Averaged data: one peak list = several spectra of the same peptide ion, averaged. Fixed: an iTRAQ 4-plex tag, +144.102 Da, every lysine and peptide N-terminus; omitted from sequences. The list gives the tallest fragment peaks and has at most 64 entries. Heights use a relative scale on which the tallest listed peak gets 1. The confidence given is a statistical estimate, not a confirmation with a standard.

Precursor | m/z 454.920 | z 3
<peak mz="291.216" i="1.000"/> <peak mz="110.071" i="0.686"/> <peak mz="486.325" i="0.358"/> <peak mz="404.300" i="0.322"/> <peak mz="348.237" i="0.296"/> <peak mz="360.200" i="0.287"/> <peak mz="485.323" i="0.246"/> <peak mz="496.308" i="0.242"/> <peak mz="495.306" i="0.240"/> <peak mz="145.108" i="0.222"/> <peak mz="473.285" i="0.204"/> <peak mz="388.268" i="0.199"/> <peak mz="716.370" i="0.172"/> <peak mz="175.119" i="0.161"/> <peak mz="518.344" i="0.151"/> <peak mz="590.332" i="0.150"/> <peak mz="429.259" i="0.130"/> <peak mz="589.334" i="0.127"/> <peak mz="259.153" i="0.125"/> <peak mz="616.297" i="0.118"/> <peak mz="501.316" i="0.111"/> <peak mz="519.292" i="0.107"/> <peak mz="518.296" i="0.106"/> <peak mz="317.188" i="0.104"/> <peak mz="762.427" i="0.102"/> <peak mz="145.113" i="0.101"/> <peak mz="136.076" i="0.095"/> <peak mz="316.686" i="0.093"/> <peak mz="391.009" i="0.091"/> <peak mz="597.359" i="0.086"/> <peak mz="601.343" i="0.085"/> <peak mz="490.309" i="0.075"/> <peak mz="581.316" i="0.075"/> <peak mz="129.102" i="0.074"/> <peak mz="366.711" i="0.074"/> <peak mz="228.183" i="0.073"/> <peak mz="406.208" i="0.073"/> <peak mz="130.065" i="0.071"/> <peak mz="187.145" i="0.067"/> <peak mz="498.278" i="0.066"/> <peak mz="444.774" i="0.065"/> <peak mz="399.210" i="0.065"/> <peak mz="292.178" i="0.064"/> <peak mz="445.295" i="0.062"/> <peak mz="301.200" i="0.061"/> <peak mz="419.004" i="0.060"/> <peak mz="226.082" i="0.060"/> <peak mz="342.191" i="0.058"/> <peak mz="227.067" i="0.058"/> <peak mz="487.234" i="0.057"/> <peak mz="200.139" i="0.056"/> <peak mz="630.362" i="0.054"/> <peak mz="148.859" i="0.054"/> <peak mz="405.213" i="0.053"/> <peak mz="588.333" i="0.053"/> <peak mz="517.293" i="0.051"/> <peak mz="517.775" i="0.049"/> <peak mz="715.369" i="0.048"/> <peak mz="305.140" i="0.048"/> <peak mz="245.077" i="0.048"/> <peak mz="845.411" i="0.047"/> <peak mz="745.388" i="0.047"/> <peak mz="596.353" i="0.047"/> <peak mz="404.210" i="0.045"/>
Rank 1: NTLQDENLK (firm, 99%)
Modifications: only the fixed ones; Molecular formula: C52[13C]6H99N15[15N]2O20; Explained intensity: 35%; Bond coverage: 8 of 8
Assigned peaks:
mz,ion
145.11,whole tag
259.15,b1
291.22,y1
342.19,b2-H2O
360.20,b2
404.30,y2
445.30,a3
473.29,b3
501.32,y3-NH3
518.34,y3
601.34,b4
630.36,y4-NH3
716.37,b5
745.39,y5-NH3
845.41,b6

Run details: The material is from Plasmodium falciparum. Spectra were acquired by HCD fragmentation.